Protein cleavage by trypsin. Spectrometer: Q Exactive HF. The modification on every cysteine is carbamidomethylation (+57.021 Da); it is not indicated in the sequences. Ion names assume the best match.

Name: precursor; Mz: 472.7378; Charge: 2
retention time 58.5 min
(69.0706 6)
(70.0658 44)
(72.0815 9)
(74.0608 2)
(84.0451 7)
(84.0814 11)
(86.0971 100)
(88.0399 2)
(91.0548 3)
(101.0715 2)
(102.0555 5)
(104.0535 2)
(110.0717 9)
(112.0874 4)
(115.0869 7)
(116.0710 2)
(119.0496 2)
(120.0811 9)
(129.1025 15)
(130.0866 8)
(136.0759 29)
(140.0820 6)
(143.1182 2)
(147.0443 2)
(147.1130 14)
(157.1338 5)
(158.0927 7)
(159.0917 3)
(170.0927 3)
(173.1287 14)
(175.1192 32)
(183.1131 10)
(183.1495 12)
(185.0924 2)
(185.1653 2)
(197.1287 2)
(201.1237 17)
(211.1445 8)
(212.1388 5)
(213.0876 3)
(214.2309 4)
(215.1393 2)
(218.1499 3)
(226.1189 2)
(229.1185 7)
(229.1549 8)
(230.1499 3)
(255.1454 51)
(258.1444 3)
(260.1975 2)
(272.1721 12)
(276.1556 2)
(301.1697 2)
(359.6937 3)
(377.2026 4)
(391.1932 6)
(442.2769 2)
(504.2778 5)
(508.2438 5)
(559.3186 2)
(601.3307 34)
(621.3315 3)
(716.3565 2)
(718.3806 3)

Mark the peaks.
{"y_1+": 175.1192, "y_3+": 391.1932, "y_4+": 504.2778, "y_5+": 601.3307, "y_5++": 301.1697, "y_6+": 716.3565, "b_2+": 229.1185, "y_1-NH3+": 158.0927, "a_2+": 201.1237, "int(PL-CO)": 183.1495, "int(DP-CO)": 185.0924, "int(LT-H2O)": 197.1287, "int(PL)": 211.1445, "int(DP)": 213.0876, "int(LT)": 215.1393, "immonium P": 70.0658, "immonium T": 74.0608, "immonium L/I": 86.0971, "immonium D": 88.0399, "immonium R-NH3": 112.0874}

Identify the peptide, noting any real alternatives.
1. IDDPLTDR	0.99

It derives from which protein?
DoxX family protein (TMSFP482_06570, A0A5S9I3C3), residues 149 to 156 (shared; other genes: 4).

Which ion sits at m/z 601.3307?
m/z 601.3307 is due to y_5+, that is, the last 5 residues (PLTDR), charge 1+.